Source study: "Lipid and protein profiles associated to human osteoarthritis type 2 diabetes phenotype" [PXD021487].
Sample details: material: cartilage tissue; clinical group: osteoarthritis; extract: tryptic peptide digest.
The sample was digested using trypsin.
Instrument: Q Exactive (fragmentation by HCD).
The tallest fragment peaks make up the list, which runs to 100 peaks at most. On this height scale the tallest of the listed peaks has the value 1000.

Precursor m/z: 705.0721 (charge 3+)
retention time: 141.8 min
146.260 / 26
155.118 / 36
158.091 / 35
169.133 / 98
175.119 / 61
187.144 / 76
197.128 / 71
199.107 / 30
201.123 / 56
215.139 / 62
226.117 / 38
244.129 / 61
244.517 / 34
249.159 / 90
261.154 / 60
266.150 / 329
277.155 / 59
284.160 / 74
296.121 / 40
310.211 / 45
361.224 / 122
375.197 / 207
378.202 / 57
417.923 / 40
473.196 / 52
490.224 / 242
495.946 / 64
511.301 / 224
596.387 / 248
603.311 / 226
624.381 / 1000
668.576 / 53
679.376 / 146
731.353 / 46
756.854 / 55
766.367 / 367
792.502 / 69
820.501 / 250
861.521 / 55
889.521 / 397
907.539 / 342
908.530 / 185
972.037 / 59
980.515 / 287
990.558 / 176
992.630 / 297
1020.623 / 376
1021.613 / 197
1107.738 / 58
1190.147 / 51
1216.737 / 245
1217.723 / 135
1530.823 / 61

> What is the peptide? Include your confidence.
1. RLPSGLPVSLLTLYLDNNK - 99%

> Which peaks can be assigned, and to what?
  169.133 int. PV-28
  175.119 b3-18^2+
  187.144 int. LT-28
  197.128 int. PV
  201.123 int. SL
  215.139 int. LT
  244.129 y2-17
  249.159 int. LY-28
  261.154 y2
  266.150 int. PVS-18
  277.155 int. LY
  284.160 int. PVS
  310.211 int. LPV
  361.224 b7^2+
  375.197 y3
  378.202 int. TLY
  473.196 y4-17
  490.224 y4
  511.301 b5
  596.387 a6
  603.311 y5
  624.381 b6
  766.367 y6
  820.501 b8
  889.521 b9-18
  907.539 b9
  980.515 y8
  992.630 a10
  1020.623 b10
  1216.737 b12-18
  1217.723 b12-17

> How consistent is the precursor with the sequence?
Expected m/z 705.0720; deviation +0.1 ppm.

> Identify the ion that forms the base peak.
m/z 624.381 is assigned as b6, that is, the first 6 residues (RLPSGL), charge 1+.

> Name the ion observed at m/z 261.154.
That peak, m/z 261.154, is y2: the last 2 residues (NK), charge 1+.

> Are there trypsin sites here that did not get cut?
The number of missed sites is 1: after R1.